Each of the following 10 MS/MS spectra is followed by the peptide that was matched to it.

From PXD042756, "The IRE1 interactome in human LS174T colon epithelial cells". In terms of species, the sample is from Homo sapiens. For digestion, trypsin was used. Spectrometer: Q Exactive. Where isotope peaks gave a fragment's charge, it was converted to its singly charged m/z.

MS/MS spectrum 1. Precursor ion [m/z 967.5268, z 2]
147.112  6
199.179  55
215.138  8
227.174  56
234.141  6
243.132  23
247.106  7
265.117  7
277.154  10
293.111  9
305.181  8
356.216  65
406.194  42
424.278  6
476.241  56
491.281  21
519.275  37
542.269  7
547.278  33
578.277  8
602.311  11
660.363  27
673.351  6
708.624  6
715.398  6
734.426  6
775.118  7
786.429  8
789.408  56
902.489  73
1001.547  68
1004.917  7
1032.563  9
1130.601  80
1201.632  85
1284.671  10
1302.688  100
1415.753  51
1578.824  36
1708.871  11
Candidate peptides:
* ILEYLTAEVLELAGNASK - confident
Formula: C87H144N20O29
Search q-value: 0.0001
Interpreted peaks: y13 at 1302.688; y12 at 1201.632; y11 at 1130.601; y9 at 902.489; y10 at 1001.547; b3 at 356.216; y5 at 476.241; y8 at 789.408; b2 at 227.174; a2 at 199.179; y14 at 1415.753; internal-LEY at 406.194; b4 at 519.275; y15 at 1578.824; y6 at 547.278; y7 at 660.363; internal-LE at 243.132; a4 at 491.281; internal-YL at 277.154; y13-H2O at 1284.671; b9 at 1032.563; internal-EY at 293.111; y3 at 305.181; b7-H2O at 786.429; internal-LT at 215.138; internal-EY-CO at 265.117; y1 at 147.112; y2 at 234.141; b6-H2O at 715.398

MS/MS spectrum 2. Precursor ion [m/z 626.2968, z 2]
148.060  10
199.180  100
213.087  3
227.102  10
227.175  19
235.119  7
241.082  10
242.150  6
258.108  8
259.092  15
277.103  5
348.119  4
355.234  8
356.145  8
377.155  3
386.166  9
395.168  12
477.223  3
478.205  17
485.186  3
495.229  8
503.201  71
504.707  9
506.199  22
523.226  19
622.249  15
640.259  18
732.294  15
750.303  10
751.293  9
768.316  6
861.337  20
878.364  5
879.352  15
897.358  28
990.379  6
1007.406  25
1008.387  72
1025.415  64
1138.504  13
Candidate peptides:
* LIQEQHPEEE - confident
Formula: C53H82N14O21
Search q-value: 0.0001
Interpreted peaks: a2 at 199.180; y8-NH3 at 1008.387; y4 at 503.201; y8 at 1025.415; y7 at 897.358; y8-H2O at 1007.406; internal-QEQH at 523.226; b2 at 227.175; y5 at 640.259; y2-H2O at 259.092; y5-H2O at 622.249; y7-H2O at 879.352; y9 at 1138.504; internal-EQH at 395.168; internal-PE at 227.102; y1 at 148.060; y6-H2O at 750.303; y6-NH3 at 751.293; internal-QEQ at 386.166; internal-QE at 258.108; b3 at 355.234; internal-PEE at 356.145; internal-HP at 235.119; internal-IQ at 242.150; y6 at 768.316; y2 at 277.103; internal-EQH-H2O at 377.155; y4-H2O at 485.186

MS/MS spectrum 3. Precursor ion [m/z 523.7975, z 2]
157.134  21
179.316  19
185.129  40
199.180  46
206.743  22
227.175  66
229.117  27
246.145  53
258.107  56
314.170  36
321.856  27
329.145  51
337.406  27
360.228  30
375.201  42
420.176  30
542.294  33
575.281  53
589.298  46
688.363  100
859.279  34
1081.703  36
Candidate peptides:
* LAEQFVLLN - confident
Formula: C49H79N11O14
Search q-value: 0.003
Interpreted peaks: b6 at 688.363; y2 at 246.145; internal-AEQ at 329.145; b5 at 589.298; internal-QFV at 375.201; b2 at 185.129; b3 at 314.170; internal-FVL at 360.228; y2-NH3 at 229.117; a2 at 157.134

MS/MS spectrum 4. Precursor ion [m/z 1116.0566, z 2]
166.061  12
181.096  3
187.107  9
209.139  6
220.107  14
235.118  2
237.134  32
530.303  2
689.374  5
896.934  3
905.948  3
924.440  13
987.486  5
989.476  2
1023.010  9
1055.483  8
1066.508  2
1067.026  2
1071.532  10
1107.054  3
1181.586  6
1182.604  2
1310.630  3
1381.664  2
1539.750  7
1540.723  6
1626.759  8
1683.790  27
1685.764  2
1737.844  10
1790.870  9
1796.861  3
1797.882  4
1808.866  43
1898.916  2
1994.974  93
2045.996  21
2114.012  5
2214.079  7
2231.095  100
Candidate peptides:
* VHPTLGSGTAETRPPENTQAPA - confident
Formula: C94H151N29O34
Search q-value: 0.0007
Interpreted peaks: precursor at 2231.095; y20 at 1994.974; b2 at 237.134; y17 at 1683.790; y9 at 924.440; b21++ at 1071.532; b20++ at 1023.010; y2 at 187.107; y16 at 1626.759; y15 at 1539.750; a2 at 209.139; y11 at 1181.586; b19++ at 987.486; y21-H2O at 2114.012; precursor-H2O++ at 1107.054; y18 at 1796.861; y12 at 1310.630; y20-NH3++ at 989.476; internal-HP at 235.118; b5-H2O at 530.303; y21++ at 1066.508; y13 at 1381.664

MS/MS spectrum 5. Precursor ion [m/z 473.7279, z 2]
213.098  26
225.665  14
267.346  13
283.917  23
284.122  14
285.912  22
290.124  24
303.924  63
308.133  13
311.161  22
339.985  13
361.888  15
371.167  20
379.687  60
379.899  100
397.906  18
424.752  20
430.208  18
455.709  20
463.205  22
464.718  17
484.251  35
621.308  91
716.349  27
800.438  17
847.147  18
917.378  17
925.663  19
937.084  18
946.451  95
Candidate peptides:
* STHHLASHG - confident
Formula: C39H59N15O13
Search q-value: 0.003
Interpreted peaks: precursor at 946.451; y6 at 621.308; y7++ at 379.687; y5 at 484.251; b7-H2O at 716.349; y2 at 213.098; b4 at 463.205; y6++ at 311.161; y4 at 371.167; y8++ at 430.208; precursor-H2O++ at 464.718; b3-H2O at 308.133

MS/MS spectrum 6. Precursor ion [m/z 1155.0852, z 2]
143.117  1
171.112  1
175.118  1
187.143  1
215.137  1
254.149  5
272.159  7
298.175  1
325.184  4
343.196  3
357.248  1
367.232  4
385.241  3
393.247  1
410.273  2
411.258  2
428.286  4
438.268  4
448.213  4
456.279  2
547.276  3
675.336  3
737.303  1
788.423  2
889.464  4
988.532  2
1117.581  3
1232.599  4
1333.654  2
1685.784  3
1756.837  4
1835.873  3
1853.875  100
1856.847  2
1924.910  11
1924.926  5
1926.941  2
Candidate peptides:
* GLTLAPAD[Dehydrated]GPTTDEVTLQVSGER - probable
Formula: C98H161N27O37
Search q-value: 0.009
Interpreted peaks: y18 at 1853.875; b3 at 272.159; y19 at 1924.926; b3-H2O at 254.149; b4-H2O at 367.232; y11 at 1232.599; y8 at 889.464; a5 at 428.286; y4 at 448.213; b5-H2O at 438.268; internal-TLQ-H2O at 325.184; y17 at 1756.837; internal-TLQ at 343.196; y6 at 675.336; y10 at 1117.581; y16 at 1685.784; b4 at 385.241; y5 at 547.276; y18-H2O at 1835.873; b5 at 456.279; y9 at 988.532; y7 at 788.423; y12 at 1333.654; b2 at 171.112; y1 at 175.118; internal-LT at 215.137; a2 at 143.117; internal-LT-CO at 187.143; a4 at 357.248

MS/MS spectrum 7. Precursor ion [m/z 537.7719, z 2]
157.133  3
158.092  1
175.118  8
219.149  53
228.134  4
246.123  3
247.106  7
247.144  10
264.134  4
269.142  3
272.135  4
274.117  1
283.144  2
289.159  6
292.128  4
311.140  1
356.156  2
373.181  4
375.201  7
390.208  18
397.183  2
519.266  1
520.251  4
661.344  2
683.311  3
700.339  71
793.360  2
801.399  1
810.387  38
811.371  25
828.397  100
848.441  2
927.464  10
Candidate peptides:
* FVQYFTNR - confident
Formula: C51H71N13O13
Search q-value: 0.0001
Interpreted peaks: y6 at 828.397; y5 at 700.339; a2 at 219.149; y6-H2O at 810.387; y6-NH3 at 811.371; y3 at 390.208; b2 at 247.144; y7 at 927.464; y1 at 175.118; b3 at 375.201; y2 at 289.159; y2-NH3 at 272.135; y3-NH3 at 373.181; internal-QY-CO at 264.134; internal-VQ at 228.134; internal-QY at 292.128; b4-H2O at 520.251; y4++ at 269.142; y5-NH3 at 683.311; internal-YF-CO at 283.144; y4-H2O at 519.266; y1-NH3 at 158.092; internal-YF at 311.140

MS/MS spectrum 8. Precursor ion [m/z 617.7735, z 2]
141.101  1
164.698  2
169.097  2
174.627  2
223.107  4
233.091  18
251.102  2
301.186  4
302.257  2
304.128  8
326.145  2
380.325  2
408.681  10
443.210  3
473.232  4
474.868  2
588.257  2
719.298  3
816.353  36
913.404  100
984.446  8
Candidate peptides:
* YSAPPMDGS[Formyl]PGK - probable
Formula: C53H79N13O19S
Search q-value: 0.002
Interpreted peaks: y9 at 913.404; y8 at 816.353; b2-H2O at 233.091; y8++ at 408.681; b3-H2O at 304.128; y10 at 984.446; y3 at 301.186; a2 at 223.107; y5 at 473.232; y7 at 719.298; y6 at 588.257; b2 at 251.102; internal-AP at 169.097; internal-AP-CO at 141.101

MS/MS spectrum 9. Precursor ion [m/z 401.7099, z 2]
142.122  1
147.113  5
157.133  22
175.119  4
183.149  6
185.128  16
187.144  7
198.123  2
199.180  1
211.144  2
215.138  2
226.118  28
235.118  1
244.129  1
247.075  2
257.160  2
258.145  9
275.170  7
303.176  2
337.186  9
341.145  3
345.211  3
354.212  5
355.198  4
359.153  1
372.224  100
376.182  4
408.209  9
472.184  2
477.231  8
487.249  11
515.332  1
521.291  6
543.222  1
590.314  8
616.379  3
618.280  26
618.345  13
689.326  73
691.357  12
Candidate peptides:
* IAMDPQK - confident
Formula: C34H59N9O11S
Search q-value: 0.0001
Interpreted peaks: y3 at 372.224; y6 at 689.326; internal-PQ at 226.118; a2 at 157.133; b2 at 185.128; y4 at 487.249; y2-NH3 at 258.145; y2 at 275.170; y1 at 147.113; y3-H2O at 354.212; y3-NH3 at 355.198; internal-DPQ at 341.145; internal-PQ-CO at 198.123; internal-MD at 247.075; y2-H2O at 257.160; internal-MDPQ at 472.184; y4++ at 244.129

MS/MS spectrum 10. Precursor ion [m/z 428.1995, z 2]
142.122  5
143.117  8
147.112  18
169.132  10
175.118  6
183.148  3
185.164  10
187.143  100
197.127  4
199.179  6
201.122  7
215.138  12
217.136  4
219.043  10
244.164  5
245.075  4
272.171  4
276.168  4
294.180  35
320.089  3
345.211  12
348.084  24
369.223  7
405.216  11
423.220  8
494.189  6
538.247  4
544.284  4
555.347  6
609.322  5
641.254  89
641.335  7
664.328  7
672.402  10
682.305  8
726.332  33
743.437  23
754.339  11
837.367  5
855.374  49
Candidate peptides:
* TLCDEFK - confident
Formula: C37H58N8O13S
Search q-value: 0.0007
Interpreted peaks: a2 at 187.143; y5 at 641.254; y2 at 294.180; internal-CDE at 348.084; y1 at 147.112; b2 at 215.138; y6 at 754.339; internal-CD at 219.043; y3 at 423.220; y4 at 538.247; b2-H2O at 197.127; y2-H2O at 276.168; internal-DE at 245.075